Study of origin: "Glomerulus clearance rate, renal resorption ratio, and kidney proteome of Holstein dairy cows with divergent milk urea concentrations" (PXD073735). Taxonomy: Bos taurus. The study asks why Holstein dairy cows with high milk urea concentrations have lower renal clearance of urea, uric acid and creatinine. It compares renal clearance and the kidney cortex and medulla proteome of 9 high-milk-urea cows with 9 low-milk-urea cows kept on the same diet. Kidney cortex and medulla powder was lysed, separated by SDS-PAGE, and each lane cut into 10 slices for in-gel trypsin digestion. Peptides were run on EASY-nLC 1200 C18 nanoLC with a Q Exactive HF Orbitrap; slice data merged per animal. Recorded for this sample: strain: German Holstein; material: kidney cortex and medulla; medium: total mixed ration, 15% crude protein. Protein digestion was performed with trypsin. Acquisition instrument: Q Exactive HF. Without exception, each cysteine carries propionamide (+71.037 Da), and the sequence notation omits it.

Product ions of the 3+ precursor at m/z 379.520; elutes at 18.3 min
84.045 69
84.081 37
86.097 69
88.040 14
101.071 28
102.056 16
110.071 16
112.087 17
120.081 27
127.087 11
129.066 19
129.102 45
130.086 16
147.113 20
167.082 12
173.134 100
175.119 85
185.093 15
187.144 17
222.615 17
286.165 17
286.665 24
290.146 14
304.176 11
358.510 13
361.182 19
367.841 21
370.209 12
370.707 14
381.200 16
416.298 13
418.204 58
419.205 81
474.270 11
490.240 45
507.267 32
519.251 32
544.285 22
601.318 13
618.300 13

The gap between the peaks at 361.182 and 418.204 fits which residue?
The residue mass of glycine (G) is 57.021, which matches the gap of 57.022.

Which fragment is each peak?
84.05 (imm. Q-NH3), 88.04 (imm. D), 101.07 (imm. Q), 112.09 (imm. R-NH3), 120.08 (imm. F), 175.12 (y_1), 286.17 (b_2-H2O), 290.15 (y_2), 304.18 (b_2), 361.18 (y_3), 418.20 (y_4), 419.21 (b_3), 490.24 (b_4), 519.25 (y_5), 618.30 (b_5)

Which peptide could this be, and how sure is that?
* RFDAQTGADR [0.99]

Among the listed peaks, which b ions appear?
b2, b3, b4 and b5.

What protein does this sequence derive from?
26S proteasome regulatory subunit 6B (PSMC4, Q3T030), residues 274 to 283.